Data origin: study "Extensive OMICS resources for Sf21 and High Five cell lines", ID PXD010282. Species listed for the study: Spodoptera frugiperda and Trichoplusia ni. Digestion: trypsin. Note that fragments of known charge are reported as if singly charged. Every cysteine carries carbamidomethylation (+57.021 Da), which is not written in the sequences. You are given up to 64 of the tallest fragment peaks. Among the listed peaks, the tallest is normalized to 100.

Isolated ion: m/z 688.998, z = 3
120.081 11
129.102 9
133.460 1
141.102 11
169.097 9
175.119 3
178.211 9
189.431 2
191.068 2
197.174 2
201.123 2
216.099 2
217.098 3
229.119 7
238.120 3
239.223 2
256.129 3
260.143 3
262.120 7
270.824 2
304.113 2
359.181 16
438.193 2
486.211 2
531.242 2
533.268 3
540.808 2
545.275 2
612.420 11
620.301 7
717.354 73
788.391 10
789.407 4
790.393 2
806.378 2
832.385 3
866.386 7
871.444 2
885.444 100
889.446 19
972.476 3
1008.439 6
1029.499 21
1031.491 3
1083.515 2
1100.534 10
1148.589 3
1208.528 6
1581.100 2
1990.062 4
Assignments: 175.119 (y1), 533.268 (y4), 620.301 (y5), 717.354 (y6), 359.181 (y6++), 788.391 (y7), 885.444 (y8), 972.476 (y9), 1029.499 (y10), 1100.534 (y11), 262.120 (b2), 866.386 (b8), 1083.515 (y11-NH3), 545.275 (b5-H2O), 141.102 (int(PA-CO)), 169.097 (int(PA)), 201.123 (int(SL)), 216.099 (int(NT)), 238.120 (int(SPA-H2O)), 256.129 (int(SPA)), 304.113 (int(STD)), 120.081 (immonium F)
Peptide matches:
* FNTSLSTDVAGSPAPSQTER: high
Modified residues: none
Formula: C86H137N25O34
Calculated monoisotopic mass: 2063.9760 Da
Share of listed intensity explained: 73%
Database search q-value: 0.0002
Neutral mass: 2063.972 Da